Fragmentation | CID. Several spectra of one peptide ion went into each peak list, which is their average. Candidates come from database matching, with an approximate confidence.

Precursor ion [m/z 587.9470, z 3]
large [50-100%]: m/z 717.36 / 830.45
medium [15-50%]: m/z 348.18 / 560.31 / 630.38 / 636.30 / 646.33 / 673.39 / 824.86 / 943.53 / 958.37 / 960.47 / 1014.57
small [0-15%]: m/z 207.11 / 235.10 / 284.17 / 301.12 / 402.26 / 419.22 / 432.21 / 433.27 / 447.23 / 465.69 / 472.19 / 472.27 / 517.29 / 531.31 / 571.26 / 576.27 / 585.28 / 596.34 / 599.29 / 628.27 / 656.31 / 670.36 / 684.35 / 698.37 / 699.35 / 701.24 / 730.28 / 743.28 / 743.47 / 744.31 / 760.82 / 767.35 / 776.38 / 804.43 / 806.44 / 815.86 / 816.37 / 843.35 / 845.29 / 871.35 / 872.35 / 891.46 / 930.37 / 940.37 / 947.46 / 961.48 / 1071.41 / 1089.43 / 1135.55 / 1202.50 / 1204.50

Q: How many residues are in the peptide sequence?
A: It contains 15 residues.

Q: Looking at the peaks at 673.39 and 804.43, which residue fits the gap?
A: Observed 131.04, residue mass 131.04, matched to methionine (M).

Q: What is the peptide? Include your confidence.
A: LDFDHDAGSMIIYHK
Certainty: 0.99

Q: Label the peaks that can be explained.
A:
- 284.17: y2
- 348.18: a3
- 447.23: y3
- 560.31: y4
- 628.27: b5
- 636.30: y11^2
- 673.39: y5
- 743.28: b6
- 767.35: y13^2
- 804.43: y6
- 815.86: y14-H2O^2
- 824.86: y14^2
- 843.35: a8
- 871.35: b8
- 891.46: y7
- 930.37: a9
- 940.37: b9-H2O
- 958.37: b9
- 1071.41: b10-H2O
- 1089.43: b10
- 1202.50: b11

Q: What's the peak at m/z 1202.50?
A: The peak at m/z 1202.50 is assigned to b11, which represents the first 11 residues (LDFDHDAGSMI), charge 1+.

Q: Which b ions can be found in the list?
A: b5, b6, b8, b9, b10 and b11.